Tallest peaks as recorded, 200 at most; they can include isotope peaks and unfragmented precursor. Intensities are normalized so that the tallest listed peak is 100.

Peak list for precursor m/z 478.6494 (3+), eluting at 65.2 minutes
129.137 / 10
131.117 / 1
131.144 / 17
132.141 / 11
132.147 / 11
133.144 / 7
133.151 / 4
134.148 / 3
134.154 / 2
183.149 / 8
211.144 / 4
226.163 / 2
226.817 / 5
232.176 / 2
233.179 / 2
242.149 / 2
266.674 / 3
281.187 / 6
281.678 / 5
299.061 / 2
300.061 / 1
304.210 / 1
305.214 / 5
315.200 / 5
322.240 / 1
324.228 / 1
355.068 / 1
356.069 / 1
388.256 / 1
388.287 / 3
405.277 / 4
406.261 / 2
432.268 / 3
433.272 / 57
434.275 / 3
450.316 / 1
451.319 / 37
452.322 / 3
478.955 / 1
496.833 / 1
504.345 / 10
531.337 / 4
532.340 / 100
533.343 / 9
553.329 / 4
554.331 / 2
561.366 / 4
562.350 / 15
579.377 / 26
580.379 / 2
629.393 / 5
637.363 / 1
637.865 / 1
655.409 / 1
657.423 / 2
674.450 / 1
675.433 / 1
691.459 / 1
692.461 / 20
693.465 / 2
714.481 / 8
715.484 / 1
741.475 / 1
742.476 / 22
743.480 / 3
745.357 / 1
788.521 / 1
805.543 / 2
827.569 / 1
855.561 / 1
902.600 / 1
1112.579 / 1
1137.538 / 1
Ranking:
1) (tmtpro)-QVPILQK(tmtpro): 99%
Mods: a TMTpro tag on the N-terminus and a TMTpro tag on K7; Explained intensity: 88%; Neutral mass: 1432.926 Da; Residues whose order the peaks leave open: none
Marked peaks: 129.137 -> tag reporter | 131.144 -> tag reporter | 132.141 -> tag reporter | 132.147 -> tag reporter | 133.144 -> tag reporter | 133.151 -> tag reporter | 134.148 -> tag reporter | 134.154 -> tag reporter | 183.149 -> PI-CO internal | 211.144 -> PI internal | 226.163 -> y1²⁺ | 242.149 -> LQ internal | 281.678 -> y2-NH3²⁺ | 305.214 -> whole tag | 324.228 -> PIL internal | 405.277 -> a1 | 433.272 -> b1 | 434.275 -> b1 13C | 451.319 -> y1 | 452.322 -> y1 13C | 504.345 -> a2 | 532.340 -> b2 | 533.343 -> b2 13C | 561.366 -> y2-H2O | 562.350 -> y2-NH3 | 579.377 -> y2 | 580.379 -> y2 13C | 629.393 -> b3 | 674.450 -> y3-H2O | 675.433 -> y3-NH3 | 692.461 -> y3 | 693.465 -> y3 13C | 714.481 -> a4 | 715.484 -> a4 13C | 742.476 -> b4 | 743.480 -> b4 13C | 788.521 -> y4-NH3 | 805.543 -> y4 | 827.569 -> a5 | 855.561 -> b5 | 902.600 -> y5

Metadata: Proteins were cut into peptides with trypsin. Mass spectrometer: Orbitrap Fusion Lumos.